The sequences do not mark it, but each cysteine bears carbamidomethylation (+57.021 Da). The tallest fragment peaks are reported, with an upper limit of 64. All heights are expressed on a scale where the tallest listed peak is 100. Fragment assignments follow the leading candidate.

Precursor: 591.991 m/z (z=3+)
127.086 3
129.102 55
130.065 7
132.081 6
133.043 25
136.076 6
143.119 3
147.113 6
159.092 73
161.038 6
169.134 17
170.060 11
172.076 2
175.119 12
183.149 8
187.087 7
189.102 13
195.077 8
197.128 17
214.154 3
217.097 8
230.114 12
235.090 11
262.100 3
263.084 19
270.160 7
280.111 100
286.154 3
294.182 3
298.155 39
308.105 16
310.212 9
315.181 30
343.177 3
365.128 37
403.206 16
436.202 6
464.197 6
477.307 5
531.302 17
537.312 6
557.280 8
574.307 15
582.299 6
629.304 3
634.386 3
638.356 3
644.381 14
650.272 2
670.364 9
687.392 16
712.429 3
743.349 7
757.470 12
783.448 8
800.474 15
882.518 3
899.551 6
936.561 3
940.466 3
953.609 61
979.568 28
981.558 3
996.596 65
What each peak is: 133.043 is a1, 159.092 is W immonium, 169.134 is internal-PV-CO, 175.119 is y1, 197.128 is internal-PV, 280.111 is a2, 286.154 is internal-VW, 308.105 is b2, 310.212 is internal-PVL, 315.181 is internal-WK, 343.177 is internal-GVW, 365.128 is b3, 403.206 is y3, 436.202 is a4, 464.197 is b4, 557.280 is y4-NH3, 574.307 is y4, 650.272 is b5, 670.364 is y5-NH3, 687.392 is y5, 783.448 is y6-NH3, 800.474 is y6, 882.518 is y7-NH3, 899.551 is y7, 979.568 is y8-NH3, 996.596 is y8
Leading candidate: CFGVWKPVLLK[Carbamyl]NNR
Posterior probability: 90%
Modifications: carbamylation on K11 | Calculated mass: 1772.9508 Da | Backbone bonds with an ion: 11 of 13 | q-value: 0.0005 | From protein: Platelet-derived growth factor (PDGF) family profile domain-containing protein (DPMN_116218, A0A9D4QTC7) | Position in protein: 341-354 | Organism: Dreissena polymorpha | Observed mass: 1772.951 Da | Order not fixed by the main ion series: C1-F2

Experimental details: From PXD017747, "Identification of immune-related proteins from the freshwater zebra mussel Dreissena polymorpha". The material is from Dreissena polymorpha. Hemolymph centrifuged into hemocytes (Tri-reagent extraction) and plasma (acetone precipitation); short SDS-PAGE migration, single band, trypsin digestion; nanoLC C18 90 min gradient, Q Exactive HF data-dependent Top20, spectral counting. Digested with trypsin. Data acquired on Q Exactive HF.